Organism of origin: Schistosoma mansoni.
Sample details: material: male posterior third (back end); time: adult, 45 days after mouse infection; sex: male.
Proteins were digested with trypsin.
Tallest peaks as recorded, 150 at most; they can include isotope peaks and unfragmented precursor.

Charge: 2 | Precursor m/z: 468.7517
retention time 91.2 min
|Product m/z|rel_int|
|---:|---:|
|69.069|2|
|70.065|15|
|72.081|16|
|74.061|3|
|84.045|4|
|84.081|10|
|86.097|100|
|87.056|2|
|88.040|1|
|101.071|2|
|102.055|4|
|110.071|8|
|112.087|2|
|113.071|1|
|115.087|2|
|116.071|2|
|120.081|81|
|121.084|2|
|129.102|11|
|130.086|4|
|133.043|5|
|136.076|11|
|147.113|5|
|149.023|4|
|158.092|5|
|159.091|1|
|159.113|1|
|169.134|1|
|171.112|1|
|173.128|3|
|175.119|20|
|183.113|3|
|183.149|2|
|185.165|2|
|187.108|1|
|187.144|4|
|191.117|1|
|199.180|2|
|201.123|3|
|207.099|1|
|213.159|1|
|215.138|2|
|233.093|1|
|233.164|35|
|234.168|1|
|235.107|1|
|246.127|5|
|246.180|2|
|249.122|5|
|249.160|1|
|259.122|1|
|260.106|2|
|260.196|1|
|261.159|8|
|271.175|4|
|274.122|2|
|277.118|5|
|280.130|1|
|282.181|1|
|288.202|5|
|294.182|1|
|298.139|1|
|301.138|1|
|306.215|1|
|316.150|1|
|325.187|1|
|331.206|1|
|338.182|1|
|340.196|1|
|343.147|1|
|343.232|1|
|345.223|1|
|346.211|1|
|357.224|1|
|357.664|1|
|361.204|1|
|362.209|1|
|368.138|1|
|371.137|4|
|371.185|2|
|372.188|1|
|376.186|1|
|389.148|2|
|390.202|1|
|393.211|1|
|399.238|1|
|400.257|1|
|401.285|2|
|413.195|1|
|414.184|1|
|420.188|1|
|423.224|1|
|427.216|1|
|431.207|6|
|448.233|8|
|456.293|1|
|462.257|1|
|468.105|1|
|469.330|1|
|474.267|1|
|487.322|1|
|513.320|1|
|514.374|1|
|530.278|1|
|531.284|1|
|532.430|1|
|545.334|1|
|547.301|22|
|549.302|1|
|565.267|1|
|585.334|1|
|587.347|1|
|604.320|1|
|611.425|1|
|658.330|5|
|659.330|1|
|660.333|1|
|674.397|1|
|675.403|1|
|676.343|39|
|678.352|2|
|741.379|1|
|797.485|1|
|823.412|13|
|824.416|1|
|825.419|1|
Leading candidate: LFEVC[+57.0215]LR
Estimated confidence: 99%
Mods: carbamidomethylation on C5
Monoisotopic mass: 935.4899 Da
Bond coverage: 6 of 6
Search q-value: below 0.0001
Source protein: Glycogen [starch] synthase (A0A3Q0KCW2)
Position in protein: 417-423
Taxon: Schistosoma mansoni
Precursor neutral mass: 935.489 Da
Order taken from the database: none
Identified fragments:
72.081 V immonium
84.045 E-H2O immonium
86.097 L/I immonium
102.055 E immonium
112.087 R-NH3 immonium
120.081 F immonium
121.084 F immonium 13C
133.043 C(cam) immonium
158.092 y1-NH3
175.119 y1
233.164 a2
234.168 a2 13C
246.127 int(C[+57.0215]L-CO)
249.122 int(FE-CO)
260.106 int(VC[+57.0215])
261.159 b2
271.175 y2-NH3
274.122 int(C[+57.0215]L)
277.118 int(FE)
288.202 y2
371.137 int(EVC[+57.0215]-H2O)
376.186 int(FEV)
389.148 int(EVC[+57.0215])
390.202 b3
431.207 y3-NH3
448.233 y3
530.278 y4-NH3
531.284 y4-NH3 13C
547.301 y4
658.330 y5-H2O
659.330 y5-H2O 13C
660.333 y5-H2O 13C2
676.343 y5
823.412 y6
824.416 y6 13C
825.419 y6 13C2